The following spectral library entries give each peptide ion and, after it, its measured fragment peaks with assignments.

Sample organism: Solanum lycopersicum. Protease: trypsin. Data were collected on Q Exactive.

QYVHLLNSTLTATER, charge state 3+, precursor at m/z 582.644
1) 110.0716 26 [imm. H]
2) 120.0809 11
3) 129.1021 27
4) 136.0759 15 [imm. Y]
5) 147.1128 21
6) 158.0997 13
7) 173.1287 25
8) 175.1192 31 [y1]
9) 185.1652 13
10) 187.1447 11 [int. TL-CO]
11) 201.1227 16
12) 203.1213 47
13) 213.1598 23
14) 215.1388 14 [int. TL]
15) 240.0981 13
16) 242.1501 18
17) 243.1347 19
18) 258.1094 21
19) 294.1819 14
20) 341.2192 13 [int. LLN]
21) 353.1831 13
22) 371.1927 37
23) 405.2101 16 [y3]
24) 425.7327 11 [b7-H2O(2+)]
25) 476.2456 39 [y4]
26) 501.7634 10
27) 510.2437 14 [b4-H2O]
28) 511.2249 23 [b4-NH3]
29) 577.2936 100 [y5]
30) 624.3158 25 [b5-NH3]
31) 641.3428 13 [b5]
32) 690.3779 45 [y6]
33) 737.3967 13 [b6-NH3]
34) 791.4263 12 [y7]
35) 806.4459 16
36) 851.4482 13 [b7-NH3]
37) 878.4639 11 [y8]
38) 917.4764 12
39) 921.4567 12
40) 965.4589 10
Match confidence: 99%

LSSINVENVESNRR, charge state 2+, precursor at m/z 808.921
1) 173.1282 31 [a2]
2) 175.1192 62 [y1]
3) 183.1131 9 [b2-H2O]
4) 201.1235 22 [b2]
5) 228.1337 11 [int. IN]
6) 252.1336 9
7) 270.1444 66 [b3-H2O]
8) 288.1549 19 [b3]
9) 315.1665 10 [int. SIN]
10) 355.2354 7
11) 373.2443 7
12) 437.7282 39 [y7(2+)]
13) 483.2517 7
14) 498.2586 9 [b5-NH3]
15) 515.2715 25 [y4-NH3]
16) 532.2938 31 [y4]
17) 551.7847 8 [y9(2+)]
18) 644.3103 28 [y5-NH3]
19) 665.3465 21 [y11(2+)]
20) 708.8611 24 [y12(2+)]
21) 743.3845 9 [b7]
22) 744.3746 8
23) 752.3801 9 [y13(2+)]
24) 791.4074 20
25) 794.4164 9
26) 799.9166 100 [precursor-H2O(2+)]
27) 857.4179 38 [y7-NH3]
28) 874.4484 22 [y7]
29) 986.4656 63 [y8-NH3]
30) 1003.4852 21 [y8]
31) 1085.5413 37 [b10]
32) 1103.5642 7
33) 1156.5756 8
34) 1182.5536 11
35) 1199.5726 45 [y10-NH3]
36) 1216.5986 18 [y10]
37) 1312.6517 8 [y11-NH3]
38) 1442.7231 9 [b13]
39) 1443.7285 10 [b13 iso1]
40) 1460.7395 24
Match confidence: 99%